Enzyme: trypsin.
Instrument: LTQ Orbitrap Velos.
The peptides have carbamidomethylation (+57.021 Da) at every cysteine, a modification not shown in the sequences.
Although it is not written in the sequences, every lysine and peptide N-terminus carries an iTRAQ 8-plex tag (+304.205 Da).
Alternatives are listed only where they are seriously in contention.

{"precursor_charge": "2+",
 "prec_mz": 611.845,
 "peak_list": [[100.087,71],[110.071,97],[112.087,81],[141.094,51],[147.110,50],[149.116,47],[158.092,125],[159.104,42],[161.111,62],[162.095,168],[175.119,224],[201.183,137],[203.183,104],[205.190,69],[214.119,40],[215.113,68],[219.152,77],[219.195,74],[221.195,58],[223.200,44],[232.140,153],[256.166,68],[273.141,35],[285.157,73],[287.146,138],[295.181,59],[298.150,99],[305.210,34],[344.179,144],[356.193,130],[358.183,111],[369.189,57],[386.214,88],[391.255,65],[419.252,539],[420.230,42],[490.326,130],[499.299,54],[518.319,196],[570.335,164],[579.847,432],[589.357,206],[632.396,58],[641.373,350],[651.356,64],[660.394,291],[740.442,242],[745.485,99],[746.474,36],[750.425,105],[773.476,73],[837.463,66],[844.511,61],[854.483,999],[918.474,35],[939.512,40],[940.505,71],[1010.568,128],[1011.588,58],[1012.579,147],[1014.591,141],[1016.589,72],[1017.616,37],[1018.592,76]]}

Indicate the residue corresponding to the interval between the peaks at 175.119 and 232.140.
Subtraction gives 57.021, which matches the residue mass of glycine (G) (57.021).

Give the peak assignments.
y_1+ = 175.119 | y_2+ = 232.140 | b_1+ = 419.252 | b_2+ = 518.319 | b_3+ = 589.357 | b_4+ = 660.394 | b_5+ = 773.476 | b_6+ = 844.511 | y_1-NH3+ = 158.092 | y_2-NH3+ = 215.113 | y_4-CH4SO+ = 386.214 | y_6-CH4SO+ = 570.335 | a_1+ = 391.255 | a_2+ = 490.326 | a_4+ = 632.396 | a_5+ = 745.485 | p-CH4SO++ = 579.847 | internal-AAI = 256.166 | Imm-R-NH3 = 112.087 | whole tag = 305.210

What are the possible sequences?
NVAAIAM[+15.9949]GR (very strong, 99%)

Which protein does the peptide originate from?
3-isopropylmalate dehydratase (PTTT1_LOCUS3400, A0A8J9RZE3), residues 41 to 49.

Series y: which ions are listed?
y1 and y2.

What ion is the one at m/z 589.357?
m/z 589.357 is labelled b_3+, which refers to the first 3 residues (NVA), charge 1+.

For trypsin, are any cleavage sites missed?
Zero missed sites.